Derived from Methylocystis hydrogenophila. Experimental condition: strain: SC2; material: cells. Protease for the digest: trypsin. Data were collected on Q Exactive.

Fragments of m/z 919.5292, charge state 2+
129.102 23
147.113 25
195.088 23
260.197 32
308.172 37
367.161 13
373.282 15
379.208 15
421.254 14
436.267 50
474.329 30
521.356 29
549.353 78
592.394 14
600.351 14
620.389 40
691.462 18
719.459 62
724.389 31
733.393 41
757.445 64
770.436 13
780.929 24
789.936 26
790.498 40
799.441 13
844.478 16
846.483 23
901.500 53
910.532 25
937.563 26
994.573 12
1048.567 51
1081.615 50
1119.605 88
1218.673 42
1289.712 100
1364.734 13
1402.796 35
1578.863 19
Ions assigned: 147.11 y1 +K, 260.20 y2 +L, 373.28 y3 +L, 474.33 y4 +T, 757.45 y7 +PGE, 844.48 y8 +S, 901.50 y9 +G, 1048.57 y10 +F, 1119.61 y11 +A, 1218.67 y12 +V, 1289.71 y13 +A, 1402.80 y14 +I, 770.44 y15++ +H, 436.27 b4, 549.35 b5 +I, 620.39 b6 +A, 719.46 b7 +V, 790.50 b8 +A, 937.56 b9 +F, 1081.62 b11 +GS, 1364.73 b14 +PGE, 733.39 b15++ +T, 1578.86 b16 +L, 789.94 b16++, 846.48 b17++ +L, 129.10 y1-H2O, 724.39 b15-H2O++, 780.93 b16-H2O++, 521.36 a5, 592.39 a6, 691.46 a7, 910.53 parent-H2O++, 195.09 internal GH, 308.17 internal LGH, 379.21 internal GHIA, 421.25 internal LGHI
Peptide: KLGHIAVAFGSPGETLLK (confident)
Modified residues: none
Theoretical neutral mass: 1837.0462 Da
Precursor error: -1.3 ppm
Cleavages seen: 13 of 17
Protein match: Methanol oxidation system protein MoxJ (moxJ, A0A3G8MBM1)
Precursor neutral mass: 1837.044 Da
Stretches of unproven order: K1-G3, P12-E14